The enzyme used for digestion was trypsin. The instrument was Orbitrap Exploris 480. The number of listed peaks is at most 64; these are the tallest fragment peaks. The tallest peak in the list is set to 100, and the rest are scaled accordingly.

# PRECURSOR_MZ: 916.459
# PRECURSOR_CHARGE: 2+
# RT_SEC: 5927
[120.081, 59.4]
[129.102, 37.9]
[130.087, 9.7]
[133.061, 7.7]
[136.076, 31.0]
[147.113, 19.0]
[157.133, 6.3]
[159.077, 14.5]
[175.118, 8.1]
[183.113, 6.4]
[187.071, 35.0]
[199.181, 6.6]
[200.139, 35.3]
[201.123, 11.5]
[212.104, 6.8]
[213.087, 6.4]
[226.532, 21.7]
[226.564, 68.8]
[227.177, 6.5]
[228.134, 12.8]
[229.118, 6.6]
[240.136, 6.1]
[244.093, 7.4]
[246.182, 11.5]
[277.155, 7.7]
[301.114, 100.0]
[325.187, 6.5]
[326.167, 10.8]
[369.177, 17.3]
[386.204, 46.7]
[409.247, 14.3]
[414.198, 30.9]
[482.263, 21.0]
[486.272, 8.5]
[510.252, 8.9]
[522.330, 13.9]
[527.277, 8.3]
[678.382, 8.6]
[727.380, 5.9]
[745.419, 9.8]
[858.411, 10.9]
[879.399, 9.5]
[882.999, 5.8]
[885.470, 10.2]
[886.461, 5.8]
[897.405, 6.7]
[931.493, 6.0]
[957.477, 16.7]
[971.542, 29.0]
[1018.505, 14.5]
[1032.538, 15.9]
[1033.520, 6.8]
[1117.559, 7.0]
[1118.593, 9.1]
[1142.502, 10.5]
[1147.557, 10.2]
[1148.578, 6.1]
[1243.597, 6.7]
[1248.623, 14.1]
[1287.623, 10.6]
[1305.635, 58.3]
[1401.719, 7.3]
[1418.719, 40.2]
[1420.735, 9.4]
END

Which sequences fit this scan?
GENILGTDFSFELYVK (99%)

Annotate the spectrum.
120.081 is immonium F, 129.102 is y1-H2O, 130.087 is y1-NH3, 136.076 is immonium Y, 147.113 is y1, 159.077 is a2, 187.071 is b2, 199.181 is int. IL-CO, 200.139 is int. NI-CO, 227.177 is int. IL, 228.134 is int. NI, 244.093 is int. EN, 246.182 is y2, 277.155 is int. LY, 301.114 is b3, 386.204 is a4, 409.247 is y3, 414.198 is b4, 510.252 is b5-NH3, 522.330 is y4, 527.277 is b5, 885.470 is y7, 1032.538 is y8, 1147.557 is y9, 1248.623 is y10, 1287.623 is y11-H2O, 1305.635 is y11, 1418.719 is y12

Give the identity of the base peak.
That's b3 at m/z 301.114, in other words the first 3 residues (GEN), charge 1+.

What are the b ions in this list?
b2, b3, b4 and b5.

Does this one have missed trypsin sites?
Missed sites: 0.

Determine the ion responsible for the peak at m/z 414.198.
m/z 414.198 is assigned as b4, that is, the first 4 residues (GENI), charge 1+.